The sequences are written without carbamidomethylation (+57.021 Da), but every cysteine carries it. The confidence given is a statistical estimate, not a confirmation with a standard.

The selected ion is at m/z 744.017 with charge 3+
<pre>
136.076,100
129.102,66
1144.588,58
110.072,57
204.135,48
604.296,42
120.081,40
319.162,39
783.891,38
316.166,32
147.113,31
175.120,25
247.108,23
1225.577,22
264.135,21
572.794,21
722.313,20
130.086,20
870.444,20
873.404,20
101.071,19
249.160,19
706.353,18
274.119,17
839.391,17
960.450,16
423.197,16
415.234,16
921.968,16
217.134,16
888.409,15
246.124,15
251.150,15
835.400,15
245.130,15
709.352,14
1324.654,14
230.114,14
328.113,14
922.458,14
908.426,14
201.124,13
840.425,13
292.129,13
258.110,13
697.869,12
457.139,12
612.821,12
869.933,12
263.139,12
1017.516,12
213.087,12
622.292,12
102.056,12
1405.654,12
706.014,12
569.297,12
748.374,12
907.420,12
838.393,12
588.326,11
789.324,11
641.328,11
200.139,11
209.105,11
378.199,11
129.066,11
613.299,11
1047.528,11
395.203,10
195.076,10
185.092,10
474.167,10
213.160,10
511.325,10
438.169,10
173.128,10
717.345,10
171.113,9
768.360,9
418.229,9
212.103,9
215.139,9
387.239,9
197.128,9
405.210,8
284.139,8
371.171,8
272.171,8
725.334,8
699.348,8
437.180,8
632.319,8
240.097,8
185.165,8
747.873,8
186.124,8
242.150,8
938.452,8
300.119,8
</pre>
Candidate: QESM(+15.99)PFAVVGSDKEYQVN(+0.98)GK
Match confidence: 0.99
PTMs: oxidation on M4 and deamidation on N18 | Intensity explained: 38% | Backbone bonds with an ion: 11 of 19 | Taxon: Homo sapiens | Order not shown by the fragments: Q1-E2, S3-M4, P5-F6, A7-V8, G10-K13, Y15-Q16
Matched peaks:
ion	m/z
immonium Y	136.076
y1-H2O	129.102
y2	204.135
immonium F	120.081
y3	319.162
internal-PFA	316.166
y1	147.113
y11	1225.577
y1-NH3	130.086
a1	101.071
internal-PFAV	415.234
b8-H2O	888.409
y6	709.352
y12	1324.654
a2	230.114
b3-NH3	328.113
b2	258.110
y16++	869.933
immonium E	102.056
y14++ M+1	748.374
y7	838.393
b7-H2O	789.324
y11++	613.299
b4-H2O	474.167
y4	418.229
b2-H2O	240.097
y14++	747.873
y2-H2O	186.124

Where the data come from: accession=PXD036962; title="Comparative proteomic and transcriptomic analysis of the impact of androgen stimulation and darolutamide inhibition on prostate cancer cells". The biological source of the sample is Homo sapiens. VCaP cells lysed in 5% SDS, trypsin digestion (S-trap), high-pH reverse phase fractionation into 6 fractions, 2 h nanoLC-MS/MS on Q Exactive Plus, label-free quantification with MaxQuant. Experimental condition: strain: VCaP; material: prostate cancer cell line. The digestion used trypsin. Fragmentation was carried out by HCD, with Q Exactive Plus as the instrument.